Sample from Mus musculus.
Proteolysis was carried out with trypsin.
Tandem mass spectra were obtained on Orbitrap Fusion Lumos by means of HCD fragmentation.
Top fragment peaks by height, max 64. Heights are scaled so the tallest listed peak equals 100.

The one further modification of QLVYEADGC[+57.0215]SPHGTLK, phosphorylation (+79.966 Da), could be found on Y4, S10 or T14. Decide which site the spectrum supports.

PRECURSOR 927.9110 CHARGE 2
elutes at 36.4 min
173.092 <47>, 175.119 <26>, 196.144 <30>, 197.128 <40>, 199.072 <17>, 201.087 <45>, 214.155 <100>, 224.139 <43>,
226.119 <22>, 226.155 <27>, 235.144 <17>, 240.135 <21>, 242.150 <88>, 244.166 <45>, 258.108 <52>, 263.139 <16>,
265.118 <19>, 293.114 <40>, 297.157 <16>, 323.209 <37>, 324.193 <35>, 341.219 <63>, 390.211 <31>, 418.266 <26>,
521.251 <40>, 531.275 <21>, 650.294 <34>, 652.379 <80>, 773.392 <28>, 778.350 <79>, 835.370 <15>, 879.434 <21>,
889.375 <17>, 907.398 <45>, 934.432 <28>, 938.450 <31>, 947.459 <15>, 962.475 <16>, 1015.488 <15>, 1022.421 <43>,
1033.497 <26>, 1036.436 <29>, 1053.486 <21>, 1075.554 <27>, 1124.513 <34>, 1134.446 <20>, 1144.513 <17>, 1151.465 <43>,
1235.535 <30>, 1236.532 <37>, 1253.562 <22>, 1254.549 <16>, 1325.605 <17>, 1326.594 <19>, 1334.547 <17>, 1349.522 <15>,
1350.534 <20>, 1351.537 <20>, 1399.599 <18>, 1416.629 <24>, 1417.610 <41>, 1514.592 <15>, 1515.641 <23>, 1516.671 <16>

When tested against y4+ at 418.266 and y6+ at 652.379, the placement at S10 holds and the placement at T14 does not. When tested against b9+ at 1036.436, y10+ at 1151.465 and y12+ at 1351.537, the placement at S10 holds and the placement at Y4 does not. The site turns out to be S10: QLVYEADGC[+57.0215]S[+79.9663]PHGTLK.

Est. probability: 99%
Ion assignments: 214.155 -> a2+; 224.139 -> b2-H2O+; 242.150 -> b2+; 323.209 -> b3-H2O+; 324.193 -> b3-NH3+; 341.219 -> b3+; 418.266 -> y4+; 652.379 -> y6+; 938.450 -> y9-H3PO4+; 1036.436 -> b9+; 1053.486 -> y10-H3PO4+; 1124.513 -> y11-H3PO4+; 1151.465 -> y10+; 1253.562 -> y12-H3PO4+; 1351.537 -> y12+; 1416.629 -> y13-H3PO4+; 1514.592 -> y13+